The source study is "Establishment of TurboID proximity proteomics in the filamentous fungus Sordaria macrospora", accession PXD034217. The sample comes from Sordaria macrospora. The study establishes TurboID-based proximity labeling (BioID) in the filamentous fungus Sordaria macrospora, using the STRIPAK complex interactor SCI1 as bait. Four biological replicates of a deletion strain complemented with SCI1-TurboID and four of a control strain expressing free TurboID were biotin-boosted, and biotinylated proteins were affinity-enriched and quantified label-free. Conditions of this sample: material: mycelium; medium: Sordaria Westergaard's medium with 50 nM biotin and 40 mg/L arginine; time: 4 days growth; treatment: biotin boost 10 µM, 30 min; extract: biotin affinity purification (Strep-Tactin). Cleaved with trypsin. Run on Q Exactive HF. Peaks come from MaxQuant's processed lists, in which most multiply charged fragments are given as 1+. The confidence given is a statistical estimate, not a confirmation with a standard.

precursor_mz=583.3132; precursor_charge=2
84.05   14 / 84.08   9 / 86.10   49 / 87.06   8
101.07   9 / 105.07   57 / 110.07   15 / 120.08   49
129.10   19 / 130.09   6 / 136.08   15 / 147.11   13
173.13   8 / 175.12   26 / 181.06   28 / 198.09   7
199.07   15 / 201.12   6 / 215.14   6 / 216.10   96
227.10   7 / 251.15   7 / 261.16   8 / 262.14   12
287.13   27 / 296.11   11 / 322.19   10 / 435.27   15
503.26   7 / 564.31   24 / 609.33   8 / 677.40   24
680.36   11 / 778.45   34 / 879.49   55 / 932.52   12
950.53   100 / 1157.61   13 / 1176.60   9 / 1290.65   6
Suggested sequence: SQATTLEIFR
ID confidence: 0.99
Modifications: none
Formula: C51H84N14O17
Mass error: -1.7 ppm
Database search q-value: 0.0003
Precursor neutral mass: 1164.612 Da
Peak labels: 175.12 (y1) | 322.19 (y2) | 435.27 (y3) | 564.31 (y4) | 677.40 (y5) | 778.45 (y6) | 879.49 (y7) | 950.53 (y8) | 216.10 (b2) | 287.13 (b3) | 932.52 (y8-H2O) | 198.09 (b2-H2O) | 199.07 (b2-NH3) | 215.14 (internal TL) | 84.05 (imm E-H2O) | 86.10 (imm L/I) | 101.07 (imm Q) | 120.08 (imm F)